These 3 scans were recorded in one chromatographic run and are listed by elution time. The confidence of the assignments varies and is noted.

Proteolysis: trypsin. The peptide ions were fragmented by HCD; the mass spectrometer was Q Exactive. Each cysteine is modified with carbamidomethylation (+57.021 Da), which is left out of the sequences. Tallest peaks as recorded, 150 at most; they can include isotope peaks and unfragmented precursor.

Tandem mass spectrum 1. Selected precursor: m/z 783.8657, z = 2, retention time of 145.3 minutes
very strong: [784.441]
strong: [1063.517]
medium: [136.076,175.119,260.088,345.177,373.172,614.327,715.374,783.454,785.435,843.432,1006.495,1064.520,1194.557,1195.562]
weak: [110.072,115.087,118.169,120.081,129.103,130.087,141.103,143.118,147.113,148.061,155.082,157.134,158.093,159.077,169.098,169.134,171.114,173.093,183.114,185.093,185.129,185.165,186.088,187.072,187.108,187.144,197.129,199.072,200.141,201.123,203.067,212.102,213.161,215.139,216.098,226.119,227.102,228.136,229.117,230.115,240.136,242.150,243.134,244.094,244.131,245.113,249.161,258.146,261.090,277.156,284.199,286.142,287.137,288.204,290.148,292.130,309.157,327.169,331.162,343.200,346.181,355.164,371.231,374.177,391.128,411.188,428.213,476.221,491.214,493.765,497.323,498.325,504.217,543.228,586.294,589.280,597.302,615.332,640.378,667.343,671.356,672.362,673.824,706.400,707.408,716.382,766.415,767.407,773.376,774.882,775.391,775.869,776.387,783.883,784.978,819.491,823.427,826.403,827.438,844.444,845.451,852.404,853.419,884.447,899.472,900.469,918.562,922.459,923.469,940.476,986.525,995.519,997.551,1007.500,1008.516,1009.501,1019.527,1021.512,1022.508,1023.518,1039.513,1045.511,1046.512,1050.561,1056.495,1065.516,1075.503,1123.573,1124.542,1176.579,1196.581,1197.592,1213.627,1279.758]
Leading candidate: SDGLMGYQTPNIDR
Assignment confidence: 99%
Elemental formula: C65H103N19O24S
Peak assignments: {"136.08": "immonium Y", "143.12": "GL-CO internal", "158.09": "y1-NH3", "171.11": "GL internal", "175.12": "y1", "200.14": "NI-CO internal", "201.12": "ID-CO internal", "203.07": "b2", "212.10": "PN internal", "228.14": "NI internal", "229.12": "ID internal", "230.12": "QT internal", "260.09": "b3", "261.09": "b3 iso1", "286.14": "DGL internal", "290.15": "y2", "292.13": "YQ internal", "309.16": "QTP-H2O internal", "327.17": "QTP internal", "345.18": "a4", "346.18": "a4 iso1", "355.16": "b4-H2O", "373.17": "b4", "374.18": "b4 iso1", "476.22": "a5", "504.22": "b5", "543.23": "b6-H2O", "597.30": "y5-NH3", "614.33": "y5", "615.33": "y5 iso1", "673.82": "y12-H2O 2+", "715.37": "y6", "716.38": "y6 iso1", "826.40": "y7-NH3", "843.43": "y7", "1006.50": "y8", "1007.50": "y8 iso1", "1045.51": "y9-H2O", "1063.52": "y9", "1064.52": "y9 iso1", "1065.52": "y9 iso2", "1194.56": "y10", "1195.56": "y10 iso1"}

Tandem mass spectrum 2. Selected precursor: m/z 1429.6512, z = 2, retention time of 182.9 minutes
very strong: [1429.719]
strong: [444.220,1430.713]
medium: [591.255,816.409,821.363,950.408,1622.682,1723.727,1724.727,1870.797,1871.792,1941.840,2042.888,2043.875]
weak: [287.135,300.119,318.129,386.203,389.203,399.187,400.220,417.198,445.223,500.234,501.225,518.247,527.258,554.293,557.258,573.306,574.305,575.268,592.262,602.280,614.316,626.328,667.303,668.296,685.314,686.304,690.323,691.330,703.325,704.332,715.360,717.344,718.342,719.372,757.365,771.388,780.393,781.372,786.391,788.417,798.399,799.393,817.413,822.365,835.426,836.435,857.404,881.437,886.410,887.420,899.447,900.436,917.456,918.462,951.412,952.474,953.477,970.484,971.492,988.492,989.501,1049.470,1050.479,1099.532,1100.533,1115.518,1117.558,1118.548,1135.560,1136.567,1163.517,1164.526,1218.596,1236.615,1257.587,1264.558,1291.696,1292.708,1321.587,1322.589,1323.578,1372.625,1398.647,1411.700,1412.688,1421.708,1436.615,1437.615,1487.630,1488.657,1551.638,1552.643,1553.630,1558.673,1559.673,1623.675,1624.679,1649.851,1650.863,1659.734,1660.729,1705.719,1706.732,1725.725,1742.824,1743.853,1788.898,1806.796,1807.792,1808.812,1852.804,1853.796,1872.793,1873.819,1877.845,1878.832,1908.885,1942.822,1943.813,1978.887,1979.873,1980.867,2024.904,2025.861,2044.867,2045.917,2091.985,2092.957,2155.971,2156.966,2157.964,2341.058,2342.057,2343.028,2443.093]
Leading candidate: no peptide assigned

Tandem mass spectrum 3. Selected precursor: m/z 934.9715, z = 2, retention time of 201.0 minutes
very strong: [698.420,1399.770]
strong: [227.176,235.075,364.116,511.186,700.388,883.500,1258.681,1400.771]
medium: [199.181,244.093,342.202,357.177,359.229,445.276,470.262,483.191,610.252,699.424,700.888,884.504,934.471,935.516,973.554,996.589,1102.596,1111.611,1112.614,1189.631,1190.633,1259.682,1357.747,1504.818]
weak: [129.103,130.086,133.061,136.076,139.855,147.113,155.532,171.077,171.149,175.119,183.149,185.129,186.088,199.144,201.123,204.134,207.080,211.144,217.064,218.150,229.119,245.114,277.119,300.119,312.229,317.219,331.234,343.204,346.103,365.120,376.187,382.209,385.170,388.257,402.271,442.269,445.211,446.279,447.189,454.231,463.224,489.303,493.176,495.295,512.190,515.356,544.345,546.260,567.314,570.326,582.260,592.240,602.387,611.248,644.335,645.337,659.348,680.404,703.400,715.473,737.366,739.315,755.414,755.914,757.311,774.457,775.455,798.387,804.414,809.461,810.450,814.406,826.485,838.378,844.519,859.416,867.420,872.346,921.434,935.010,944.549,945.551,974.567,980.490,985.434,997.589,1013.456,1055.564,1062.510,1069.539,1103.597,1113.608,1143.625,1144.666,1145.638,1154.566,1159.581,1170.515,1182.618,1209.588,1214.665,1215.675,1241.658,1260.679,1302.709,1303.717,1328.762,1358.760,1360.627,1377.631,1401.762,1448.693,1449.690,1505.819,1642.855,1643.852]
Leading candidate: M(+15.99)SEFVFN(+0.98)IGQPGVGALGK with an M+1 precursor
Assignment confidence: 90%
Elemental formula: C84H130N20O26S
Peak assignments: {"129.10": "y1-H2O", "130.09": "y1-NH3", "147.11": "y1", "171.08": "b2-CH4SO", "185.13": "AL internal", "186.09": "GQ internal", "201.12": "N(+0.98)I-CO internal", "204.13": "y2", "207.08": "a2", "217.06": "b2-H2O", "229.12": "N(+0.98)I internal", "235.08": "b2", "277.12": "EF internal", "300.12": "b3-CH4SO", "317.22": "y3", "346.10": "b3-H2O", "364.12": "b3", "365.12": "b3 iso1", "376.19": "EFV internal", "382.21": "QPGV internal", "388.26": "y4", "445.28": "y5", "446.28": "y5 iso1", "447.19": "b4-CH4SO", "483.19": "a4", "493.18": "b4-H2O", "495.30": "PGVGAL internal", "511.19": "b4", "512.19": "b4 iso1", "544.35": "y6", "582.26": "a5", "592.24": "b5-H2O", "610.25": "b5", "698.42": "y8", "699.42": "y8 iso1", "739.32": "b6-H2O", "826.49": "y9", "872.35": "b7", "883.50": "y10", "884.50": "y10 iso1", "921.43": "b8-CH4SO", "934.47": "precursor 2+", "985.43": "b8", "996.59": "y11", "997.59": "y11 iso1", "1111.61": "y12", "1112.61": "y12 iso1", "1113.61": "y12 iso2", "1170.52": "b10", "1241.66": "y13-NH3", "1258.68": "y13", "1259.68": "y13 iso1", "1260.68": "y13 iso2", "1357.75": "y14", "1358.76": "y14 iso1", "1504.82": "y15", "1505.82": "y15 iso1"}